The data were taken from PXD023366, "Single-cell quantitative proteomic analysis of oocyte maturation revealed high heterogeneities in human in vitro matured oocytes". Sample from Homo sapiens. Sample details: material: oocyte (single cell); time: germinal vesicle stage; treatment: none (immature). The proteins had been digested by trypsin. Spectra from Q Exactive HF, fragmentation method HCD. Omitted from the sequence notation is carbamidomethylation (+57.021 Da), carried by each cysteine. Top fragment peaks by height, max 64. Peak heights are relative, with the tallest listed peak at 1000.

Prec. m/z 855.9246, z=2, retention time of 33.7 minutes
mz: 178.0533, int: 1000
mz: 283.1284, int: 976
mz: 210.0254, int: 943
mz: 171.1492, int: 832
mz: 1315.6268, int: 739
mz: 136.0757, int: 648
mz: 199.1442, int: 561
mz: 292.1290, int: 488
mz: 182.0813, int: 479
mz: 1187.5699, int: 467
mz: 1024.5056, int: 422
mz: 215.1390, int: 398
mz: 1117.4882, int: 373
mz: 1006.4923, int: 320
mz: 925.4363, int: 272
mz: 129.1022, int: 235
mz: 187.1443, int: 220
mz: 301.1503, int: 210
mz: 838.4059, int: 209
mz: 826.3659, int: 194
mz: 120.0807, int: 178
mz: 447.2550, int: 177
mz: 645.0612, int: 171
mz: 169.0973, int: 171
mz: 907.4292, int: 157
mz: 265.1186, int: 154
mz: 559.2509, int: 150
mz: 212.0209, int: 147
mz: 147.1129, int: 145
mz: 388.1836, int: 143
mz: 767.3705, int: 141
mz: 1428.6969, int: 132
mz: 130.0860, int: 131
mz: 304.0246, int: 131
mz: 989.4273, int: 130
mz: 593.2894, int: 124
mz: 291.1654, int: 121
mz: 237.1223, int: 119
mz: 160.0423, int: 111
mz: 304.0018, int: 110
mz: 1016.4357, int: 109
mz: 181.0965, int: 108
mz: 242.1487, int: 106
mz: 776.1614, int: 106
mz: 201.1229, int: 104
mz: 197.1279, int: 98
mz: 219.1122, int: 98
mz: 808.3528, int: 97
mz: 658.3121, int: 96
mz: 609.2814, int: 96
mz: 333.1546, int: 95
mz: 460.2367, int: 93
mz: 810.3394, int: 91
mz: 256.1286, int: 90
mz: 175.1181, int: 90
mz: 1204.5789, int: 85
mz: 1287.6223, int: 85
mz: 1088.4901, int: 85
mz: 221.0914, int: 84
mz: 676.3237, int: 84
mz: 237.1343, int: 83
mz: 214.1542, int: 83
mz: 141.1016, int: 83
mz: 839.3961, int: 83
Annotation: {"y1 +Y": 182.0813, "y2 +T": 283.1284, "b2 +VV": 199.1442, "b8": 767.3705, "b9 +A": 838.4059, "b10 +S": 925.4363, "b11 +V": 1024.5056, "b12 +Y": 1187.5699, "b13 +Q": 1315.6268, "b13++": 658.3121, "y2-H2O": 265.1186, "b10-H2O": 907.4292, "b11-H2O": 1006.4923, "a2": 171.1492, "IT-CO internal": 187.1443, "IT-H2O internal": 197.1279, "VT internal": 201.1229, "QI-CO internal": 214.1542, "IT internal": 215.1390, "QI internal": 242.1487, "YQ internal": 292.1290, "imm(Y)": 136.0757}
Proposed sequence: VVTGSGEHASVYQITY - firm
Mods: none; Formula: C76H115N19O26; Calculated mass: 1709.8261 Da; Explained intensity: 53%; Protein: Transducin-like enhancer protein 6 (TLE6, Q9H808); Neutral mass: 1709.835 Da; Residues the ladder does not order: T3-H8